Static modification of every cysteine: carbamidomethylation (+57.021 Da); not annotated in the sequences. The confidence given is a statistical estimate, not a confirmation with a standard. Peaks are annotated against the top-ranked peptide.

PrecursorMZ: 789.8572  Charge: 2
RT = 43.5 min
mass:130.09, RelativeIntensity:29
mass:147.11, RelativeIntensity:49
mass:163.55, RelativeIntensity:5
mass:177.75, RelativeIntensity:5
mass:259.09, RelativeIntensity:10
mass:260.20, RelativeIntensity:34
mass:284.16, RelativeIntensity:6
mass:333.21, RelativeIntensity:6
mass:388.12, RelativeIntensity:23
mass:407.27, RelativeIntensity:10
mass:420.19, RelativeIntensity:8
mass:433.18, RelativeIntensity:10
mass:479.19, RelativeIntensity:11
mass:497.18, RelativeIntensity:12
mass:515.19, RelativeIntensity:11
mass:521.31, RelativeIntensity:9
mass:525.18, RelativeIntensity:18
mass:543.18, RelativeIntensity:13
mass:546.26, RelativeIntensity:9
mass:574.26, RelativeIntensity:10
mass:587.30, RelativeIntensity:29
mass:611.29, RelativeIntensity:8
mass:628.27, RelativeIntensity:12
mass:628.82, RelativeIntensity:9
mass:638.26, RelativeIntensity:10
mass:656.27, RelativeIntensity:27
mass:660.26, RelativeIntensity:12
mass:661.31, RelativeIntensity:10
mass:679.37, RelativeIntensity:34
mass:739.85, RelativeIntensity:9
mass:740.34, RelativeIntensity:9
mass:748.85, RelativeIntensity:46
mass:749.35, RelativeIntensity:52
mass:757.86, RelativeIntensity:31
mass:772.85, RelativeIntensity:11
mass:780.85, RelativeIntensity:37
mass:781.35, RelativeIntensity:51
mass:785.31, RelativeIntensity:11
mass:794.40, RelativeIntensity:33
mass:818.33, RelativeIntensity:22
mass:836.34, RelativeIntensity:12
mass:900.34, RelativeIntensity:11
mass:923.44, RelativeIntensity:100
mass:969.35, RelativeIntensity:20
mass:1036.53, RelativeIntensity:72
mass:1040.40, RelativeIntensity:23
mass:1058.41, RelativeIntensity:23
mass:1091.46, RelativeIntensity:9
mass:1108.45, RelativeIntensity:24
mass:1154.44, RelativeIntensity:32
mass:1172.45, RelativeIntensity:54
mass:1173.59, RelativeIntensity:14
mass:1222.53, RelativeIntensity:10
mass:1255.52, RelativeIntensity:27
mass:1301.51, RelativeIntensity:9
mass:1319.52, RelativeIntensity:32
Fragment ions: 147.11 [y1 +K] | 260.20 [y2 +I] | 407.27 [y3 +F] | 521.31 [y4 +N] | 679.37 [y6 +SA] | 794.40 [y7 +D] | 923.44 [y8 +E] | 1036.53 [y9 +L] | 1173.59 [y10 +H] | 587.30 [y10^2] | 259.09 [b2 +EE] | 543.18 [b4 +M(ox)H] | 656.27 [b5 +L] | 785.31 [b6 +E] | 900.34 [b7 +D] | 1058.41 [b9 +SA] | 1172.45 [b10 +N] | 1319.52 [b11 +F] | 660.26 [b11^2] | 130.09 [y1-17] | 388.12 [b3-18] | 479.19 [b4-64] | 525.18 [b4-18] | 638.26 [b5-18] | 836.34 [b7-64] | 969.35 [b8-18] | 1040.40 [b9-18] | 1108.45 [b10-64] | 1154.44 [b10-18] | 1255.52 [b11-64] | 1301.51 [b11-18] | 515.19 [a4] | 628.27 [a5] | 757.86 [prec-64^2] | 780.85 [prec-18^2] | 781.35 [prec-17^2] | 420.19 [int SANF]
Peptide: EEM(ox)HLEDSANFIK (confidence 99%)
Mods: oxidation on M3
Elemental formula: C67H103N17O25S
Monoisotopic mass: 1577.7032 Da
Error: -2.1 ppm
Intensity explained: 79%
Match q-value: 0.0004
Source protein: Sarcoplasmic/endoplasmic reticulum calcium ATPase 2 (Atp2a2, O55143)
Position in protein: 573-585
Protein's organism: Mus musculus
Neutral mass: 1577.700 Da
Order taken from the database: S8-A9

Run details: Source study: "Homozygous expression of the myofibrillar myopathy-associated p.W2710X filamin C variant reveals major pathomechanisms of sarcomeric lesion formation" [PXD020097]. The sample derives from Mus musculus. Sample details: material: soleus muscle fiber sarcoplasm, laser-microdissected; extract: tryptic digest. Peptides were generated by digestion with trypsin. MS instrument: Q Exactive.